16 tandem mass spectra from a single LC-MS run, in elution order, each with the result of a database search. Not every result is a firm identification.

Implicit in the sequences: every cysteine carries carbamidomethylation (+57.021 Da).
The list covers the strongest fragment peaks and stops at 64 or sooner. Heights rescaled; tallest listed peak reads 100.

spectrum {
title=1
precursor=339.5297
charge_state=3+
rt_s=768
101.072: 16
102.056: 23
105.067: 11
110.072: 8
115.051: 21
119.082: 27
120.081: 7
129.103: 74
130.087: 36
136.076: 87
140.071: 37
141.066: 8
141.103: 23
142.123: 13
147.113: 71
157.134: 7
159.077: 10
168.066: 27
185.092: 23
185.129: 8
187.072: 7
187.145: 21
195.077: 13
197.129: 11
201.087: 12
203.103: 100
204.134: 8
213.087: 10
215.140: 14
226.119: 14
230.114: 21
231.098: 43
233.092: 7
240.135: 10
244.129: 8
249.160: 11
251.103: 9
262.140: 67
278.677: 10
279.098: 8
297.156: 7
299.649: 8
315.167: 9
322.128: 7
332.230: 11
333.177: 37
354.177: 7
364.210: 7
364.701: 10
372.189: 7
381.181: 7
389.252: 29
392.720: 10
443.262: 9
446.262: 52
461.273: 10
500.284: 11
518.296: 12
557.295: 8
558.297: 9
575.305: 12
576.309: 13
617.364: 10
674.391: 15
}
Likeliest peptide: no confident match

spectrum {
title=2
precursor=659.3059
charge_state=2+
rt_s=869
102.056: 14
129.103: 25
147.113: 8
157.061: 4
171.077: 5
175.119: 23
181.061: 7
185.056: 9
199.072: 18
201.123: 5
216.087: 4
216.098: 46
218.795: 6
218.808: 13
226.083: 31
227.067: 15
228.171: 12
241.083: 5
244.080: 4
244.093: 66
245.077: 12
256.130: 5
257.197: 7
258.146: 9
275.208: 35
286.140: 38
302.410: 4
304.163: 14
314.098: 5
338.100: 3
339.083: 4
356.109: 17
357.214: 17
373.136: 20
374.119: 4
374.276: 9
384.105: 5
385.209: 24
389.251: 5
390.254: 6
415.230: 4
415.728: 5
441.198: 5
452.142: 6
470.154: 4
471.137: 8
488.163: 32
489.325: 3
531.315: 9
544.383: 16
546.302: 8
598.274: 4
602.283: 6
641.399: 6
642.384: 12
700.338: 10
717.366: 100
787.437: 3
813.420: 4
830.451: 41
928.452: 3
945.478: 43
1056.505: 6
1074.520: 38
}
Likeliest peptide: NEEDIGNK[GG]ER (prob. 99%)
Peak annotations:
102.056	imm(E)
175.119	y1
216.098	a2
226.083	b2-H2O
227.067	b2-NH3
244.093	b2
245.077	ED internal
286.140	DIG internal
304.163	y2
356.109	b3-NH3
373.136	b3
374.119	EED internal
415.728	y6²⁺
470.154	b4-H2O
471.137	b4-NH3
488.163	b4
546.302	y3
602.283	y9²⁺
700.338	y5-NH3
717.366	y5
813.420	y6-NH3
830.451	y6
928.452	y7-NH3
945.478	y7
1056.505	y8-H2O
1074.520	y8

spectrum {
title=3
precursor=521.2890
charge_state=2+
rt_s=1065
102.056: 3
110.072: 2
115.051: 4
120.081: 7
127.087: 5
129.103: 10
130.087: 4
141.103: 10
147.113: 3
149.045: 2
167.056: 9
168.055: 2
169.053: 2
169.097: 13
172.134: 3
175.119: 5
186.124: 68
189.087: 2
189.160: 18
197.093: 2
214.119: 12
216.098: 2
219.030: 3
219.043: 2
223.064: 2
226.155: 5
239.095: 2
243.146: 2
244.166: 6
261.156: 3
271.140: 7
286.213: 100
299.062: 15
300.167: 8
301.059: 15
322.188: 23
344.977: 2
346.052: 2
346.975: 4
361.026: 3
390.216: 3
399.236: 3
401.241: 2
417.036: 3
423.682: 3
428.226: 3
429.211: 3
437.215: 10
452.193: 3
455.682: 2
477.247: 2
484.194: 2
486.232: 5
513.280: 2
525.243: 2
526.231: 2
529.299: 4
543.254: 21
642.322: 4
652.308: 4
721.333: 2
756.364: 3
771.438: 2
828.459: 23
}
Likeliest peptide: unassigned

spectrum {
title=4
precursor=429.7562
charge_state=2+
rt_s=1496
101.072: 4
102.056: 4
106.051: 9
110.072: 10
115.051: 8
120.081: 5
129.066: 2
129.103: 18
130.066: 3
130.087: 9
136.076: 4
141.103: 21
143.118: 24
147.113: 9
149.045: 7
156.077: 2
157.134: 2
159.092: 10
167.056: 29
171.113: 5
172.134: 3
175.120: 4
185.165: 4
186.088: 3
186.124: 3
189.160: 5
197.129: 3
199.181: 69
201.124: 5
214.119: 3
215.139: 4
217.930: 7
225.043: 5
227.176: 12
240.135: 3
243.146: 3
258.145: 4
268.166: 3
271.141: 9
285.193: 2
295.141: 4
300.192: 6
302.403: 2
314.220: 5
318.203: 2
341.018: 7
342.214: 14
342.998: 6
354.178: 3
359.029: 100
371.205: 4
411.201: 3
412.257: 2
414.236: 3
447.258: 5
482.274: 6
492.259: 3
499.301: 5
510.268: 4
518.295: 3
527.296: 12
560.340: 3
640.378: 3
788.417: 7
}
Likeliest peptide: no reliable match

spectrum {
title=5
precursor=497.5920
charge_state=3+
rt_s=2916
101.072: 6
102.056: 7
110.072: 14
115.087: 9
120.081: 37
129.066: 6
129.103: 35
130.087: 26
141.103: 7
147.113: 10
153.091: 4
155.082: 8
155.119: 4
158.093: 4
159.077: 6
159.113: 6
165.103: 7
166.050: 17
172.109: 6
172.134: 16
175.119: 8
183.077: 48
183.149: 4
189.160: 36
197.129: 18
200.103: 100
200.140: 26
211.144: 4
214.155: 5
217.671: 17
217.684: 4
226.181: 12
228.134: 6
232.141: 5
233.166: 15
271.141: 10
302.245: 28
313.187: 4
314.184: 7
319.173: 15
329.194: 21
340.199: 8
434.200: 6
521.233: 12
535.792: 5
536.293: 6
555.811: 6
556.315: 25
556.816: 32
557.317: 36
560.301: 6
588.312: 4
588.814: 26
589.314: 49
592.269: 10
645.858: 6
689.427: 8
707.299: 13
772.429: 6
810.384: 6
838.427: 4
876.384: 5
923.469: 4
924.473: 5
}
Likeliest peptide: FLK[GG]APLDASDSGR (prob. 98%)
Peak annotations:
120.081	imm(F)
158.093	y1-NH3
175.119	y1
232.141	y2
233.166	a2
319.173	y3
434.200	y4
521.233	y5
592.269	y6
707.299	y7

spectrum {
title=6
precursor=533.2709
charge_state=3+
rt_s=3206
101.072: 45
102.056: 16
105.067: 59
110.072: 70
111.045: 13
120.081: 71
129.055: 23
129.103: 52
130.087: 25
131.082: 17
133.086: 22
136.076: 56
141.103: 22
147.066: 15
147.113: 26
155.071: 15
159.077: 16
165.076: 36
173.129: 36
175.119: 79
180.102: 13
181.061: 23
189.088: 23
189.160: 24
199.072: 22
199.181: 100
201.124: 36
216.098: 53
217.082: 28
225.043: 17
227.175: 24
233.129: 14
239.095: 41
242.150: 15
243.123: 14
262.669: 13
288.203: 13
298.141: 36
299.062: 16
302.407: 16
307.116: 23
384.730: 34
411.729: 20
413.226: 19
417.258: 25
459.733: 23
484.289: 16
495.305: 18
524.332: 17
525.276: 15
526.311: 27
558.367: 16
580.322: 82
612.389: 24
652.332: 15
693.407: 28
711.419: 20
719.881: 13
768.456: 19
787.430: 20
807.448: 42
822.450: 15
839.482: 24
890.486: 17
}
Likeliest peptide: SQDTVLM[Oxidation]NLYK[GG]R (prob. 85%)
Peak annotations:
101.072	imm(Q)
136.076	imm(Y)
175.119	y1
199.072	b2-NH3
216.098	b2
417.258	y2
580.322	y3
693.407	y4
807.448	y5
890.486	y6-CH4SO

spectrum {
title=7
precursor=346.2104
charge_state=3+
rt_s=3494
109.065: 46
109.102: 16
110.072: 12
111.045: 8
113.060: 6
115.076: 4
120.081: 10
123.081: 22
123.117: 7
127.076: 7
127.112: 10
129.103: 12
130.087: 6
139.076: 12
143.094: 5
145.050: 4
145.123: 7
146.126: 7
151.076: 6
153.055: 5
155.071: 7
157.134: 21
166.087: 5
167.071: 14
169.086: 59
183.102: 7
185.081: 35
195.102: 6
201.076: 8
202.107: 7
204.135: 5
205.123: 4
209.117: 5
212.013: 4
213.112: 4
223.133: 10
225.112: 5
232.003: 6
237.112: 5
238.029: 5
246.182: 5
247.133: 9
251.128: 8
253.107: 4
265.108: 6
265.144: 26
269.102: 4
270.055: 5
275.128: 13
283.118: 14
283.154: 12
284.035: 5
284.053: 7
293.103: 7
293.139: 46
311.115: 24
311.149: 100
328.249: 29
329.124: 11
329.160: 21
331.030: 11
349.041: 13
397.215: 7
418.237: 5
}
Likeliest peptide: unknown

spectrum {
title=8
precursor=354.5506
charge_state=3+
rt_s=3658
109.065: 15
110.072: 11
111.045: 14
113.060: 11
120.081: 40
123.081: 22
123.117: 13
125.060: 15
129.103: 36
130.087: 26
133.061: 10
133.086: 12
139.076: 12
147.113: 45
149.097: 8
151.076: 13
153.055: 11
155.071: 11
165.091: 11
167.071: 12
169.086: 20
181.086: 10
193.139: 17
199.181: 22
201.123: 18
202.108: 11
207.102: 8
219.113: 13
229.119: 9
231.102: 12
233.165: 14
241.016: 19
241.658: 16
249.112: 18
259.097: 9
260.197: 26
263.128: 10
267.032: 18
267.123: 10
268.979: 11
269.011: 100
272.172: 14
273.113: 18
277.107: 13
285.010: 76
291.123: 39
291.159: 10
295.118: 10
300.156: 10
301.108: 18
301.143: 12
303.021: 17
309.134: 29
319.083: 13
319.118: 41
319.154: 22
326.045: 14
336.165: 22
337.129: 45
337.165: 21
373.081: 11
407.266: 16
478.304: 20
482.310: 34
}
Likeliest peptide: LK[GG]DLAFLK (prob. 55%)
Peak annotations:
120.081	imm(F)
129.103	y1-H2O
130.087	y1-NH3
147.113	y1
260.197	y2
407.266	y3
478.304	y4

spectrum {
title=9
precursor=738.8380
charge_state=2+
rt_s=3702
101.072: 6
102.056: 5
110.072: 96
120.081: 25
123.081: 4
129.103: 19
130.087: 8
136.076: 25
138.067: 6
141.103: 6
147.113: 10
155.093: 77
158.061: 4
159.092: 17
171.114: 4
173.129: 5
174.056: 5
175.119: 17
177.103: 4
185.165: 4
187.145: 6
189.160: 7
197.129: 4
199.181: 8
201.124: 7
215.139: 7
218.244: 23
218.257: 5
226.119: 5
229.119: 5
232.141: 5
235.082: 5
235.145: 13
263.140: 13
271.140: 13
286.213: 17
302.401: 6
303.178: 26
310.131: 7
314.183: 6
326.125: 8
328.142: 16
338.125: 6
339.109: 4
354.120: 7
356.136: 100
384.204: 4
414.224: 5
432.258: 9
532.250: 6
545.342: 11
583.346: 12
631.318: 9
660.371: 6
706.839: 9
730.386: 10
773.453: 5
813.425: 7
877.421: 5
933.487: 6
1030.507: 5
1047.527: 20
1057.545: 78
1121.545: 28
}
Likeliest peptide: no reliable match

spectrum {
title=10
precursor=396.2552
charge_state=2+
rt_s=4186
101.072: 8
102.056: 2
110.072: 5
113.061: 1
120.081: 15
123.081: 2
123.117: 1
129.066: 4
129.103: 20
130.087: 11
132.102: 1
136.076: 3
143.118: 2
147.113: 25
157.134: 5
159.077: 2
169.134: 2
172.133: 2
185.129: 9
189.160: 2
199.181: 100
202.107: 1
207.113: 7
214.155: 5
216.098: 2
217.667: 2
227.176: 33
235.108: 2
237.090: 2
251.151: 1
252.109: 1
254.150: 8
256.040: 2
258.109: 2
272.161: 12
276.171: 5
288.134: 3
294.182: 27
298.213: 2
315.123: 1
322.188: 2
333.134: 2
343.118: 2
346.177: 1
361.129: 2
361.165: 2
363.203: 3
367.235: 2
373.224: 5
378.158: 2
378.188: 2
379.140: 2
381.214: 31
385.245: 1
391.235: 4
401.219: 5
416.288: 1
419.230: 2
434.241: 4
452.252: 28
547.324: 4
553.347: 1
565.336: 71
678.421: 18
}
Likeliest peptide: LLLASFK (prob. 95%)
Peak annotations:
120.081	imm(F)
129.103	y1-H2O
130.087	y1-NH3
147.113	y1
157.134	LA-CO internal
159.077	AS internal
185.129	LA internal
199.181	a2
207.113	SF-CO internal
227.176	b2
235.108	SF internal
254.150	LAS-H2O internal
272.161	LAS internal
276.171	y2-H2O
294.182	y2
298.213	LLA internal
363.203	y3-H2O
381.214	y3
385.245	LLAS internal
419.230	LASF internal
434.241	y4-H2O
452.252	y4
547.324	y5-H2O
565.336	y5
678.421	y6

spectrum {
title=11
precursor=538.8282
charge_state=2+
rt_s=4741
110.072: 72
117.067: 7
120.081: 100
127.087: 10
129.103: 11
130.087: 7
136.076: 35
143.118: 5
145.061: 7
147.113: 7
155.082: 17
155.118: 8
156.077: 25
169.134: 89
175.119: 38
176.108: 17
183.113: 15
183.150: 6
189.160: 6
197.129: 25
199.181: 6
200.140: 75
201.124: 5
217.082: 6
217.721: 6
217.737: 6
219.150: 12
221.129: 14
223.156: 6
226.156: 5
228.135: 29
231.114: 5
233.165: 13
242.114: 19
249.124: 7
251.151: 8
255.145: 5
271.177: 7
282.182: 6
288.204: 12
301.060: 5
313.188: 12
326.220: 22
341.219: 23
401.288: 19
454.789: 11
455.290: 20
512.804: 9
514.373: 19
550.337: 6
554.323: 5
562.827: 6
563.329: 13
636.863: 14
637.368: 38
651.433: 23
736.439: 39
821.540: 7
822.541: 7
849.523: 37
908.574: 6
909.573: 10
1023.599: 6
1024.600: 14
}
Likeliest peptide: NLLVSYVLR (prob. 95%)
Peak annotations:
136.076	imm(Y)
175.119	y1
200.140	a2
228.135	b2
271.177	y2-NH3
288.204	y2
341.219	b3
550.337	y4
637.368	y5
736.439	y6
849.523	y7

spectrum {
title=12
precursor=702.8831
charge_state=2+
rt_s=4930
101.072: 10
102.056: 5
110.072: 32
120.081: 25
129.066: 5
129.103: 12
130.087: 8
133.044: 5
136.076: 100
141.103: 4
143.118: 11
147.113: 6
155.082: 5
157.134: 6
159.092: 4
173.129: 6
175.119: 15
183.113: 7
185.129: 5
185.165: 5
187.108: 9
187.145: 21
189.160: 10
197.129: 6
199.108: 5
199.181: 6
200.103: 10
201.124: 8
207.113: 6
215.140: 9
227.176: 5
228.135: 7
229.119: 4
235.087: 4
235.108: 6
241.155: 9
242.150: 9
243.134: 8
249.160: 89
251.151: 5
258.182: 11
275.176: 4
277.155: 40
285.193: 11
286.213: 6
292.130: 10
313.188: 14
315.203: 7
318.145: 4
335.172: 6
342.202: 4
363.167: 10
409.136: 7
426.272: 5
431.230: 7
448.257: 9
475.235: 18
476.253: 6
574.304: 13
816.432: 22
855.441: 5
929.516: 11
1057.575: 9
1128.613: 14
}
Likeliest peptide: no confident match

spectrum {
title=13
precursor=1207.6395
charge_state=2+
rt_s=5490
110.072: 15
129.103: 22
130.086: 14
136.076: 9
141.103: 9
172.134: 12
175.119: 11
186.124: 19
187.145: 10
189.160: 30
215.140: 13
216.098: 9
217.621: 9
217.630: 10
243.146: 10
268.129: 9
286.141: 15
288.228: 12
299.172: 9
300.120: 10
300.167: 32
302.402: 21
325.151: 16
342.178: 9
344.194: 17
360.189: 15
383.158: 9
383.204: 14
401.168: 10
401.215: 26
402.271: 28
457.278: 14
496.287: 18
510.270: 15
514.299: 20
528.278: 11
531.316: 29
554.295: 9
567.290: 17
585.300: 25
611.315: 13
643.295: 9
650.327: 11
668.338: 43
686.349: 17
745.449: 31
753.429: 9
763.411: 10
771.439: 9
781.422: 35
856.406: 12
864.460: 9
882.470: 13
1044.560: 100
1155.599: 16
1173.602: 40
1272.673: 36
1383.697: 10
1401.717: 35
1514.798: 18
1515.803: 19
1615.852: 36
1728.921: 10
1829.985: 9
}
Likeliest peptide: unidentified

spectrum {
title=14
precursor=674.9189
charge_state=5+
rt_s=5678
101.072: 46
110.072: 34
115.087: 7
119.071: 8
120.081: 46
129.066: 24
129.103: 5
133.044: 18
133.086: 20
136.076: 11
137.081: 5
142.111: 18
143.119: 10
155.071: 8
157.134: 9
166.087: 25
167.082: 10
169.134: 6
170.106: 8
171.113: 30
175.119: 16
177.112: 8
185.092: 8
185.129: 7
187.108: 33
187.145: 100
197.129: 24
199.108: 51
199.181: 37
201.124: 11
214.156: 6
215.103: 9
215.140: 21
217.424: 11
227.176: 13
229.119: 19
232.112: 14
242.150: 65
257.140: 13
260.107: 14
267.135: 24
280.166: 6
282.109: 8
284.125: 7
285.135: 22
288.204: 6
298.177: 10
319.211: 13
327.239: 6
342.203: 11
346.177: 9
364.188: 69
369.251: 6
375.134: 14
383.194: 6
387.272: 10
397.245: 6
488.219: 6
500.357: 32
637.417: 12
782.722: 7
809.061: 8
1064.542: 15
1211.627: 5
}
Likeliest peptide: no confident match

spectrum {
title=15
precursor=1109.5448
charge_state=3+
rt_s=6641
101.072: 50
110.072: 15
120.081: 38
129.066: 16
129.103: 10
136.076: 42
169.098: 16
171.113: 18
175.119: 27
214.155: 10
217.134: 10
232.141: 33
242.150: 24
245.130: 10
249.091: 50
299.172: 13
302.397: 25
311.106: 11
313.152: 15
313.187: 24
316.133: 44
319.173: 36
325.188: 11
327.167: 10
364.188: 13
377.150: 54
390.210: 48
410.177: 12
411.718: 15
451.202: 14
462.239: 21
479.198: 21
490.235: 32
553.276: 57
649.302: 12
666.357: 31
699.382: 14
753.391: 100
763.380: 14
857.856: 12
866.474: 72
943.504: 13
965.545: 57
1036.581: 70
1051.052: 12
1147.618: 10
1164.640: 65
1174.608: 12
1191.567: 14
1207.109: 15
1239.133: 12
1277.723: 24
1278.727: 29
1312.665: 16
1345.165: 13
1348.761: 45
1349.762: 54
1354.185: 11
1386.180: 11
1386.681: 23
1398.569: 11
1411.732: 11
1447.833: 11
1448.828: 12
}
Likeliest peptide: no confident match

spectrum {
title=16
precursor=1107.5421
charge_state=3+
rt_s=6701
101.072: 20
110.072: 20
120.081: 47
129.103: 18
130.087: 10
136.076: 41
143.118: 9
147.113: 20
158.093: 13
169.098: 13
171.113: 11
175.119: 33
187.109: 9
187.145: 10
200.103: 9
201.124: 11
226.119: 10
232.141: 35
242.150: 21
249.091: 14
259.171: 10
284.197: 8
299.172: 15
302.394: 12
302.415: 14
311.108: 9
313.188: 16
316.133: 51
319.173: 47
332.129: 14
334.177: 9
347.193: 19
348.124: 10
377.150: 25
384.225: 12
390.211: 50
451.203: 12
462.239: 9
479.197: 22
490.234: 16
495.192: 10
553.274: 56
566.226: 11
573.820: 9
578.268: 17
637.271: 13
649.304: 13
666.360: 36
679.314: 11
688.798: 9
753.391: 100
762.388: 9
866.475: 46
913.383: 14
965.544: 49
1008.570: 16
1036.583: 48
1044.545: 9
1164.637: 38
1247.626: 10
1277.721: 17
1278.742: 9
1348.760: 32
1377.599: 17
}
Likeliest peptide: unknown

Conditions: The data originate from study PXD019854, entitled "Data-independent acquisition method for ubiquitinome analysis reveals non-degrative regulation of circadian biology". The material is from Homo sapiens. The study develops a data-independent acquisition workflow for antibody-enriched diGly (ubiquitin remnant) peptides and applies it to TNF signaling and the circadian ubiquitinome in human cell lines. Sample conditions: strain: U2OS; material: cells; treatment: MG132 (proteasome inhibitor); dose: 10 µM; time: 4 h; medium: DMEM with 10% fetal bovine serum; extract: diGly (K-ε-GG) antibody enrichment; fraction: pool P2. The protease used was trypsin. Instrument: Q Exactive; fragmentation: HCD.